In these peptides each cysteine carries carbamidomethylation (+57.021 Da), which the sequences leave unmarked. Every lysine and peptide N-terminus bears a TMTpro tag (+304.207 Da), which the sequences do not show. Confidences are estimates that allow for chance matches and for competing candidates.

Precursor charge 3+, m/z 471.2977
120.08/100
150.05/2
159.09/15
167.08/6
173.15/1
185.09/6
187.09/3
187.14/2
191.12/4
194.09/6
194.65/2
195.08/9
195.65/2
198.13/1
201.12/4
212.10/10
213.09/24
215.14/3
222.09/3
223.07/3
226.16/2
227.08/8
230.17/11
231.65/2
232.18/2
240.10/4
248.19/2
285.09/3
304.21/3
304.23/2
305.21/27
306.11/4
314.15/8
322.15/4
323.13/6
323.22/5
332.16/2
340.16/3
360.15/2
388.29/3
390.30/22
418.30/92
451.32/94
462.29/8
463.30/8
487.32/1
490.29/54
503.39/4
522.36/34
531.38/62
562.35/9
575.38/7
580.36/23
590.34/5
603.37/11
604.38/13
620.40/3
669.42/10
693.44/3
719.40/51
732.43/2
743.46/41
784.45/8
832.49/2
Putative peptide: IIPDFAK - near certain
Molecular formula: C55[13C]14H112N10[15N]4O16
Monoisotopic mass: 1410.8732 Da
Intensity explained: 60%
Cleavages seen: 6 of 6
Taxon: Rattus norvegicus
Observed mass: 1410.871 Da
Order not shown by the fragments: none
Ion assignments:
451.32: y1
226.16: y1 2+
522.36: y2
669.42: y3
784.45: y4
418.30: b1
531.38: b2
743.46: b4
390.30: a1
503.39: a2
185.09: internal PD-CO
213.09: internal PD
360.15: internal PDF
120.08: immonium F
305.21: cleaved tag

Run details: Digested with trypsin. The instrument in this experiment was Orbitrap Exploris 480. Note that fragments of known charge are reported as if singly charged.